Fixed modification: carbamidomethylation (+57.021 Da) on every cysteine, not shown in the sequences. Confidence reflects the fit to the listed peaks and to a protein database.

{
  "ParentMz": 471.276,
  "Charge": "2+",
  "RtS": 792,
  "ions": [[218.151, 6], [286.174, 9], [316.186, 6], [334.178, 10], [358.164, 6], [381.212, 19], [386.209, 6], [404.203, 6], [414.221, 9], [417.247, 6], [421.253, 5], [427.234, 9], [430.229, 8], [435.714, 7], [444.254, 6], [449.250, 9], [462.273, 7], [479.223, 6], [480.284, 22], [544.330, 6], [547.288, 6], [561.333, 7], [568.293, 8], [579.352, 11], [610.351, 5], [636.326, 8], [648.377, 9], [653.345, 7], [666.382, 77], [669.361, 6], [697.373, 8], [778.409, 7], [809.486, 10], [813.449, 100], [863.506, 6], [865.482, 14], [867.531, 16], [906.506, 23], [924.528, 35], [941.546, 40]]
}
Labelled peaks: y7 813.449; y6 666.382; precursor 941.546; y4 480.284; y3 381.212; y5 579.352; int FSV 334.178; y6-H2O 648.377; int SVV 286.174; b4 462.273; b5 561.333; b7-NH3 778.409; b4-H2O 444.254; y2 218.151
Putative IDs: {"KFSVVYAK": 0.99}
Bond coverage: 6 of 7 | Taxon: Homo sapiens | Precursor neutral mass: 940.537 Da | Specificity: one end was not made by the enzyme | Order taken from the database: A7-K8

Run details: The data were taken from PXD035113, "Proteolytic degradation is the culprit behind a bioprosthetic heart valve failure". Species sampled: Homo sapiens. The protease used was trypsin. Acquired on maXis.